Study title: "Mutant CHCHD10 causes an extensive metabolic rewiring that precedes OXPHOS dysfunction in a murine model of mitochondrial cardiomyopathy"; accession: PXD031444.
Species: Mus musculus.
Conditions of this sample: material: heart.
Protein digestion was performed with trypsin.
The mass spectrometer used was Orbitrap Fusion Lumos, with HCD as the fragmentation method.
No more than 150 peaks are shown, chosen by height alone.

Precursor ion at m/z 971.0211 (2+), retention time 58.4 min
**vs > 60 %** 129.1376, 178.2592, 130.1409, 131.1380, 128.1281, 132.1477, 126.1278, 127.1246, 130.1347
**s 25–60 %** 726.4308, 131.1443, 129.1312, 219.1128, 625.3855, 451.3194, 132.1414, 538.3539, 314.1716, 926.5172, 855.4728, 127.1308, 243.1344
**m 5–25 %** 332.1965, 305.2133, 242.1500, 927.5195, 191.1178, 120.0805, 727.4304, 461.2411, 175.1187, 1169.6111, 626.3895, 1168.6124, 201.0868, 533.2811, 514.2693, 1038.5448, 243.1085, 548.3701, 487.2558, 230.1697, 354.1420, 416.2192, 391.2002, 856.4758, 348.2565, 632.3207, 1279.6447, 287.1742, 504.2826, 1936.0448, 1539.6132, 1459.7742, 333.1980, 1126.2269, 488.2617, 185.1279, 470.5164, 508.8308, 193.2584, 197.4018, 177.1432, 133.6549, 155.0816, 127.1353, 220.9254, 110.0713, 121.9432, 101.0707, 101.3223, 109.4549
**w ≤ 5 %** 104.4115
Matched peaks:
m/z 451.3194: y(1) +K[TMTpro]
m/z 538.3539: y(2) +S
m/z 625.3855: y(3) +S
m/z 726.4308: y(4) +T
m/z 855.4728: y(5) +E
m/z 926.5172: y(6) +A
m/z 1168.6124: y(8) +NQ
m/z 219.1128: b(2) +AF
m/z 332.1965: b(3) +L
m/z 461.2411: b(4) +E
m/z 1279.6447: y(9)-NH3
m/z 514.2693: b(5)-H2O
m/z 191.1178: a(2)
m/z 185.1279: internal-AL
m/z 201.0868: internal-EA
m/z 242.1500: internal-LQ
m/z 243.1085: internal-QN
m/z 243.1344: internal-LE
m/z 314.1716: internal-LEA
m/z 101.0707: imm Q
m/z 120.0805: imm F
m/z 305.2133: tag ion
m/z 126.1278: tag reporter
m/z 127.1246: tag reporter
m/z 127.1308: tag reporter
m/z 127.1353: tag reporter
m/z 128.1281: tag reporter
m/z 129.1312: tag reporter
m/z 129.1376: tag reporter
m/z 130.1347: tag reporter
m/z 130.1409: tag reporter
m/z 131.1380: tag reporter
m/z 131.1443: tag reporter
m/z 132.1414: tag reporter
m/z 132.1477: tag reporter
m/z 333.1980: b(3) iso1
m/z 626.3895: y(3) iso1
m/z 727.4304: y(4) iso1
m/z 856.4758: y(5) iso1
m/z 927.5195: y(6) iso1
m/z 1169.6111: y(8) iso1
Sequence: AFLEALQNQAETSSK[TMTpro] 99%
Modified residues: a TMTpro tag on K15
Explained intensity: 80%
Cleavages seen: 10 of 14
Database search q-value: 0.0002
Source protein: Heat shock protein 75 kDa, mitochondrial (Trap1, Q9CQN1)
Residues: 184-198
Observed mass: 1940.028 Da
Order not fixed by the main ion series: A1-F2, A5-Q7, N8-Q9